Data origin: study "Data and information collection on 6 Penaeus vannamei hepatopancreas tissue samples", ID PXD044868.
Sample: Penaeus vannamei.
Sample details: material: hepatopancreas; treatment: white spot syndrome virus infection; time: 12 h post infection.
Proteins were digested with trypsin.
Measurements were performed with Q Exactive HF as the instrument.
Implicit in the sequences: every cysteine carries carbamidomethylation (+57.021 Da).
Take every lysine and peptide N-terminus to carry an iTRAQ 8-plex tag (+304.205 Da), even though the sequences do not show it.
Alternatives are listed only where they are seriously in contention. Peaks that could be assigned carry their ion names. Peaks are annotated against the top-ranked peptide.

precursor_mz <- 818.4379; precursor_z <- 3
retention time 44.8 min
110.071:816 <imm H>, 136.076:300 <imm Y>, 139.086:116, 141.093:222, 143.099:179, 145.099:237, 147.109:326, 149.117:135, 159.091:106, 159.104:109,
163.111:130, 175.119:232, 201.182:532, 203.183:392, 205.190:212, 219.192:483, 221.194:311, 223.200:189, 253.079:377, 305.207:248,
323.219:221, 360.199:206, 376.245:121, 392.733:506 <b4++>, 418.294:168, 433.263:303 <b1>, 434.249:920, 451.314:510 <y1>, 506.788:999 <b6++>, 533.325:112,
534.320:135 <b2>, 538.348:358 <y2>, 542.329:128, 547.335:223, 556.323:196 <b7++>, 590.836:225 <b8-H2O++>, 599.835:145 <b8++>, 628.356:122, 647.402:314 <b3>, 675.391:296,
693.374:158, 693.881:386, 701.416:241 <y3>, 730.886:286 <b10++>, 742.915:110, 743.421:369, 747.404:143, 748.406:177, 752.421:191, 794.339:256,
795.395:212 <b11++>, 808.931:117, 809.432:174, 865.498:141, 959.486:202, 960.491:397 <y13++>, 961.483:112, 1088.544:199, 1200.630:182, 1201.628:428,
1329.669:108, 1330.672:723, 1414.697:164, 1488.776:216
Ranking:
* QTIHLDVSFDEYYSK	90%
Formula: C98[13C]14H169N25[15N]2O34
Theoretical neutral mass: 2452.2736 Da
Precursor error: +7.5 ppm
Bonds covered: 12 of 14
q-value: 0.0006
Protein match: protein-glutamine gamma-glutamyltransferase (C7M84_009443, A0A423T6S9)
Taxon: Penaeus vannamei
Observed mass: 2452.292 Da
Order not shown by the fragments: L5-D6, F9-D10